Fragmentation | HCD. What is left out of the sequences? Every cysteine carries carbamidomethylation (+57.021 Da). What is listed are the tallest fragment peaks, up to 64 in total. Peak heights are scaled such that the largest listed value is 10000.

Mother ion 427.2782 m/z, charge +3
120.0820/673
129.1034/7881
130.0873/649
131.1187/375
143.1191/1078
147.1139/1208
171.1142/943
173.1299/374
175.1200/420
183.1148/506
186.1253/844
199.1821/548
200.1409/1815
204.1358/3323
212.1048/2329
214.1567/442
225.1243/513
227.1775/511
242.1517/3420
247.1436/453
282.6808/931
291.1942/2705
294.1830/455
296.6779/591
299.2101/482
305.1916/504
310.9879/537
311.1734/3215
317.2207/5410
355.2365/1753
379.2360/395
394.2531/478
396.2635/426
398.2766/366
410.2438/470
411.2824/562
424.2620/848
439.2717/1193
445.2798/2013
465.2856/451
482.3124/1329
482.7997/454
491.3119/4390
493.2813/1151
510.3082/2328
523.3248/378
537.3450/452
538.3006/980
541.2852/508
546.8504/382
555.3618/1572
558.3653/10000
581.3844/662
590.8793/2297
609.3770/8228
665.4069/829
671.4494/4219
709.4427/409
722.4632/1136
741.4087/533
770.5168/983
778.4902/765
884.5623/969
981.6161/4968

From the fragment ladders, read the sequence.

The precursor is at m/z 427.2782, its charge is 3+, and its neutral mass is 1278.813 Da.

y ladder, starting at 19.018 for water plus a proton, read from the C-terminus:
y1 147.1139: +128.0961 = K
y2 204.1358: +57.0219 = G
y3 317.2207: +113.0849 = L/I
y4 445.2798: +128.0591 = Q
y5 558.3653: +113.0855 = L/I
y6 671.4494: +113.0841 = L/I
y7 770.5168: +99.0674 = V
y8 884.5623: +114.0455 = N
y9 981.6161: +97.0538 = P
Last y ion to whole peptide (MH+): 298.20 = an unassigned stretch

b-ion ladder, read starting at the N-terminus, from a single proton (1.007):
b2 171.1142: +170.1069 = tentatively A + V, or G + L/I, order unknown
b3 299.2101: +128.0959 = K
b4 396.2635: +97.0534 = P
b5 510.3082: +114.0447 = N
b6 609.3770: +99.0688 = V
b7 722.4632: +113.0862 = L/I

Result: (170.1069 Da)KPNVLLQLGK, incomplete where a mass is shown. Each L may be isoleucine.

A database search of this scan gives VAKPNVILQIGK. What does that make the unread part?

170.1069 Da is VA, whose residues add up to 170.106.
Whole peptide: calculated 1278.802 Da, measured 1278.813.

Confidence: 99%
Fragment ions: y5 = 558.3653, b6 = 609.3770, y1-H2O = 129.1034, y3 = 317.2207, y9 = 981.6161, y9++ = 491.3119, y6 = 671.4494, internal-LQ = 242.1517, y2 = 204.1358, internal-PNV = 311.1734, internal-PN = 212.1048, b5 = 510.3082, y11++ = 590.8793, y4 = 445.2798, internal-AK = 200.1409, internal-ILQ = 355.2365, y10++ = 555.3618, a5 = 482.3124, y1 = 147.1139, internal-KPNV = 439.2717, b5-NH3 = 493.2813, b7 = 722.4632, a2 = 143.1191, y7 = 770.5168, y8 = 884.5623, b2 = 171.1142, internal-PNVI = 424.2620, y2-H2O = 186.1253, internal-PNVILQ = 665.4069, a6 = 581.3844, y1-NH3 = 130.0873, b6-NH3++ = 296.6779, internal-IL-CO = 199.1821, internal-IL = 227.1775, b6++ = 305.1916, b3 = 299.2101, y11+++ = 394.2531, y9-NH3++ = 482.7997, b5-NH3++ = 247.1436, internal-PNVIL = 537.3450, internal-LQ-CO = 214.1567, b4 = 396.2635, b4-NH3 = 379.2360, y10-NH3++ = 546.8504